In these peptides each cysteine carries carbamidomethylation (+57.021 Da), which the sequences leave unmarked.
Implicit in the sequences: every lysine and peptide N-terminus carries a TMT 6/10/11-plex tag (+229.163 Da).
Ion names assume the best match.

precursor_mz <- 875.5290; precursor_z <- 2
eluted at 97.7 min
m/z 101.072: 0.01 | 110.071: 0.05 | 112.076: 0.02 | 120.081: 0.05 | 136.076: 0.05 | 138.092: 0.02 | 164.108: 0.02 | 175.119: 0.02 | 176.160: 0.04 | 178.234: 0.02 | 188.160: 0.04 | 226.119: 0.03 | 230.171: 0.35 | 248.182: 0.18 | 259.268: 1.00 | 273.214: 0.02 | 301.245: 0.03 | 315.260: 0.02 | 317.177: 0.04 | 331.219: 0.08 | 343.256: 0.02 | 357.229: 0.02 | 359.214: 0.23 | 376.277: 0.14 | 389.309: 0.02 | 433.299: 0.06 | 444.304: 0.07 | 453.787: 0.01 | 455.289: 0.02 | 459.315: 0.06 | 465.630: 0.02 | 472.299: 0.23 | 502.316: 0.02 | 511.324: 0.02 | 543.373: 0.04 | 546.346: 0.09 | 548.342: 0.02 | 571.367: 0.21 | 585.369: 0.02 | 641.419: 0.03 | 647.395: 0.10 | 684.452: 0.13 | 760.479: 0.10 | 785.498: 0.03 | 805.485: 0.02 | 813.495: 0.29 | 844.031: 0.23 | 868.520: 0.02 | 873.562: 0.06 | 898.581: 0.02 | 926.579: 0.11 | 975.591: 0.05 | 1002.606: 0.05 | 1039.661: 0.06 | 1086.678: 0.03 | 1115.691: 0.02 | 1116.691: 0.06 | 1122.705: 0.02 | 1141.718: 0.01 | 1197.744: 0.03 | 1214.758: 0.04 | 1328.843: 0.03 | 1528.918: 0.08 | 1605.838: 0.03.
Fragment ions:
y1 +K	376.277
b1 +E	359.214
b2 +I	472.299
b3 +V	571.367
b4 +L	684.452
b5 +E	813.495
b6 +I	926.579
b7 +L	1039.661
y2-CH4SO	459.315
y3-CH4SO	546.346
y4-CH4SO	647.395
y5-CH4SO	760.479
y6-CH4SO	873.562
y7-CH4SO	1002.606
y8-CH4SO	1115.691
y9-CH4SO	1214.758
b8-H2O	1122.705
a1	331.219
a2	444.304
a3	543.373
a5	785.498
a6	898.581
internal-IVLE	455.289
tag ion	230.171
Candidate: EIVLEILTSM[Oxidation]K
Probability correct: 99%
Next best: -
Elemental formula: C73[13C]8H142N14[15N]2O23S
Mass error: +4.1 ppm
Share of listed intensity explained: 51%
Bond coverage: 8 of 10
From protein: Delta-aminolevulinic acid dehydratase (hemB, P30950)
Species: Bacillus subtilis
Order not fixed by the main ion series: T8-M10

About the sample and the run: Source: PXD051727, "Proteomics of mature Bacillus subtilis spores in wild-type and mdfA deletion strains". Species: Bacillus subtilis PY79. Sample details: strain: PY79; material: mature spores; extract: high pH reversed-phase peptide fraction; fraction: 6. The peptides result from digestion with trypsin. The experiment used Orbitrap Fusion as its mass spectrometer.